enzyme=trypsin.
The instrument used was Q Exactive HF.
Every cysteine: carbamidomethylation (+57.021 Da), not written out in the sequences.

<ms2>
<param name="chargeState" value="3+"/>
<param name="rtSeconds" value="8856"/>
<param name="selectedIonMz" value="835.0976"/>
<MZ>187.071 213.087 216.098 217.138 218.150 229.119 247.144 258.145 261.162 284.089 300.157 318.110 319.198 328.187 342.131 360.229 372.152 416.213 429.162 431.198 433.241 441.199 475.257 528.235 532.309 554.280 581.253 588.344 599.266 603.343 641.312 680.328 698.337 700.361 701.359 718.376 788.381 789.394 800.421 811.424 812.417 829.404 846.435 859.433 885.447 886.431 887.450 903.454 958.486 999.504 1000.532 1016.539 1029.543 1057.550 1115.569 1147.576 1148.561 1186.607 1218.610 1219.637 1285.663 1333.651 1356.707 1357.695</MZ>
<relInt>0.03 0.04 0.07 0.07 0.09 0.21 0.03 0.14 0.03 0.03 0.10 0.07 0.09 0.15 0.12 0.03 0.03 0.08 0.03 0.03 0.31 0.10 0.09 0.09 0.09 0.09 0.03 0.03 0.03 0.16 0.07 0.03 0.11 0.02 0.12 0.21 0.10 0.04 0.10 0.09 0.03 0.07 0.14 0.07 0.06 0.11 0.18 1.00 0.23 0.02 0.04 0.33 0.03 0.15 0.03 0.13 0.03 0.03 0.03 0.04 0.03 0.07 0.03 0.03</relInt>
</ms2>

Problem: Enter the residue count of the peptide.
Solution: 24 residues long.

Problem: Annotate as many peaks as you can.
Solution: 218.150 (y2), 319.198 (y3), 433.241 (y4), 532.309 (y5), 603.343 (y6), 718.376 (y7), 846.435 (y8), 903.454 (y9), 1016.539 (y10), 1147.576 (y11), 1218.610 (y12), 1333.651 (y13), 258.145 (b3), 599.266 (b6), 698.337 (b7), 811.424 (b8), 958.486 (b9), 1057.550 (b10), 1285.663 (b12), 1356.707 (b13), 416.213 (y4-NH3), 700.361 (y7-H2O), 829.404 (y8-NH3), 885.447 (y9-H2O), 886.431 (y9-NH3), 999.504 (y10-NH3), 581.253 (b6-H2O), 680.328 (b7-H2O), 187.071 (int. DA), 213.087 (int. PD), 216.098 (int. NT), 229.119 (int. EV), 247.144 (int. FV), 261.162 (int. LF), 300.157 (int. IDA), 318.110 (int. DAM), 328.187 (int. VID), 342.131 (int. PDE), 360.229 (int. VLF), 372.152 (int. GQDA), 429.162 (int. SPDE), 431.198 (int. IDAM), 441.199 (int. PDEV), 475.257 (int. FVID), 554.280 (int. PDEVL)

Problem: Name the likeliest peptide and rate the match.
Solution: AVSPDEVLFVIDAMIGQDAVNTAK (0.99)

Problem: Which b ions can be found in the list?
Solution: b3, b6, b7, b8, b9, b10, b12 and b13.

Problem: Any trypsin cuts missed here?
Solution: Zero.

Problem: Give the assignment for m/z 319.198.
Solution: You are looking at y3 at m/z 319.198, which corresponds to the last 3 residues (TAK), charge 1+.